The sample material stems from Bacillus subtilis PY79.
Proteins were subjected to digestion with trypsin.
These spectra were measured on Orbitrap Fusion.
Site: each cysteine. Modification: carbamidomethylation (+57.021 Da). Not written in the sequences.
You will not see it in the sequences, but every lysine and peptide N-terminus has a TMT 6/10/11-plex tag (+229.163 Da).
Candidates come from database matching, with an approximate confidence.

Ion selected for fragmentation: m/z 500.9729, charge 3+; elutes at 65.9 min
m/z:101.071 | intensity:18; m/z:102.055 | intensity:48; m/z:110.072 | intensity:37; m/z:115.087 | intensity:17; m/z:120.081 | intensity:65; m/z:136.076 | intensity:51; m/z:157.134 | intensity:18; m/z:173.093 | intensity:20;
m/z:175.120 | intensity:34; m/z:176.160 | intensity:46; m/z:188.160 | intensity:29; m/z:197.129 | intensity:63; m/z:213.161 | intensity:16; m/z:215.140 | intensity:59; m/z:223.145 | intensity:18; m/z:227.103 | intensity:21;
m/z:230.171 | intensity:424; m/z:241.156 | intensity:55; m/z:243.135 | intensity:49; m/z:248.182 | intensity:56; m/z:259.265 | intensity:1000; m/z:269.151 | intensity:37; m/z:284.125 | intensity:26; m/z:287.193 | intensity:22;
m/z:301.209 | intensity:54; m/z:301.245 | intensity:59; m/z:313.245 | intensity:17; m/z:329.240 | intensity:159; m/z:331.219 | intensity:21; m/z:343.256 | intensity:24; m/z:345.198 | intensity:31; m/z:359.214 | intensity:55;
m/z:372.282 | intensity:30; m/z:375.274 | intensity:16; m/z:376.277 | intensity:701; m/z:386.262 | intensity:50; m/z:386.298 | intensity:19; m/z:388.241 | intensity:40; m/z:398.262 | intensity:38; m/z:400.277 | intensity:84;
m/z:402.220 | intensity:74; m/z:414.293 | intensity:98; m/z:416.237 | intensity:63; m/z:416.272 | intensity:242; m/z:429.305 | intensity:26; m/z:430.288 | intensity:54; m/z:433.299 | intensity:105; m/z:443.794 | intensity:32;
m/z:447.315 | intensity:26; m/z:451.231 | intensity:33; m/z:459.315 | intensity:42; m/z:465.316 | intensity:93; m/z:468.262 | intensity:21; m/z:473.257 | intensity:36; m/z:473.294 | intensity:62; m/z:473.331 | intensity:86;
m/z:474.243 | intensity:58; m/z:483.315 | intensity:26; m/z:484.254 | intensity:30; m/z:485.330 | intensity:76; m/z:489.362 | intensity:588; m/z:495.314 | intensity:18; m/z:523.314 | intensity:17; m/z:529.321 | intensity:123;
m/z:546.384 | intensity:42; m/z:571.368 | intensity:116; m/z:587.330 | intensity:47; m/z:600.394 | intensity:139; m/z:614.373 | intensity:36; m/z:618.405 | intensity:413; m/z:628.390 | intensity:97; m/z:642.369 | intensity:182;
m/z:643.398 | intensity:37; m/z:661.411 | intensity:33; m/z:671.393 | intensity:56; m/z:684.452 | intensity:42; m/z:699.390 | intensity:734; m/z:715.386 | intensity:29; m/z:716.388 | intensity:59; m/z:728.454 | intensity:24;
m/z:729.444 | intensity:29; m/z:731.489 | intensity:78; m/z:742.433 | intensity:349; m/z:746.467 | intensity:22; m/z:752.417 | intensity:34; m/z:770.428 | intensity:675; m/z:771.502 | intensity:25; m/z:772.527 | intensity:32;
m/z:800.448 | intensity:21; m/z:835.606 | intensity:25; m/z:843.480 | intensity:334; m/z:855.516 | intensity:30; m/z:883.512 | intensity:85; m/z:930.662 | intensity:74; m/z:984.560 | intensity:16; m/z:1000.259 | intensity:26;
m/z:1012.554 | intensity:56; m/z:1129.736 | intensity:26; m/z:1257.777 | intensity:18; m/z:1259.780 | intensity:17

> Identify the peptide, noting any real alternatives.
VSPEGALELK - confident, 99%

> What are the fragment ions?
102.055: immonium E
215.140: internal-LE-CO
227.103: internal-PE
230.171: tag ion
243.135: internal-LE
284.125: internal-PEG
301.245: a1
329.240: b1
376.277: y1
398.262: b2-H2O
416.272: b2
485.330: a3
489.362: y2
495.314: b3-H2O
600.394: y3-H2O
614.373: a4
618.405: y3
642.369: b4
671.393: a5
699.390: b5
731.489: y4
742.433: a6
752.417: b6-H2O
770.428: b6
855.516: a7
883.512: b7
984.560: a8
1012.554: b8

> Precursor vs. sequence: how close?
Referenced to the computed m/z of 500.9728, the error is +0.3 ppm.

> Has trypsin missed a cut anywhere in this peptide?
None were missed.